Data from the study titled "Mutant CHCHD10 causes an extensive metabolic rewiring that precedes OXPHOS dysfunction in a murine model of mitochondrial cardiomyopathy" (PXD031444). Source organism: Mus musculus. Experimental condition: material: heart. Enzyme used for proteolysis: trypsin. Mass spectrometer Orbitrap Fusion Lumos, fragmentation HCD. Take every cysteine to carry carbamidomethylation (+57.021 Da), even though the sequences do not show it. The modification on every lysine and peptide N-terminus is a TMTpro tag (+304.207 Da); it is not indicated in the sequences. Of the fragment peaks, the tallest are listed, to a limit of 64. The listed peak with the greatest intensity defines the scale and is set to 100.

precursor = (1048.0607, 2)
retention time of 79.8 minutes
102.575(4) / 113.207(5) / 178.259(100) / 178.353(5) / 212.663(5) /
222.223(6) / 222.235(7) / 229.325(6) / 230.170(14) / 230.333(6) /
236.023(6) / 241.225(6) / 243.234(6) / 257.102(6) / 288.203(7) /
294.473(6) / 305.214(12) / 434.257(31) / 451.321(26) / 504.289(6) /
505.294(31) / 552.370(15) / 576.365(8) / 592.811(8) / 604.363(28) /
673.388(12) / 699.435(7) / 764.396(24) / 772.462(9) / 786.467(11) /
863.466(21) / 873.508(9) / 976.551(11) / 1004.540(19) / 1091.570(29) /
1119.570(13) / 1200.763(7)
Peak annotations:
451.321	y(1) +K
552.370	y(2) +T
699.435	y(3) +F
786.467	y(4) +S
873.508	y(5) +S
1004.540	y(6) +M
1119.570	y(7) +D
434.257	b(1) +E
505.294	b(2) +A
604.363	b(3) +V
764.396	b(4) +C
863.466	b(5) +V
976.551	b(6) +I
1091.570	b(7) +D
576.365	a(3)
305.214	tag ion
Call: EAVCVIDMSSFTK [confident, 99%]
Modifications: only the fixed ones | Chemical formula: C79[13C]14H153N17[15N]4O28S2 | Calculated monoisotopic mass: 2094.0986 Da | Mass error: +3.9 ppm | Matched intensity: 56% | Protein's organism: Mus musculus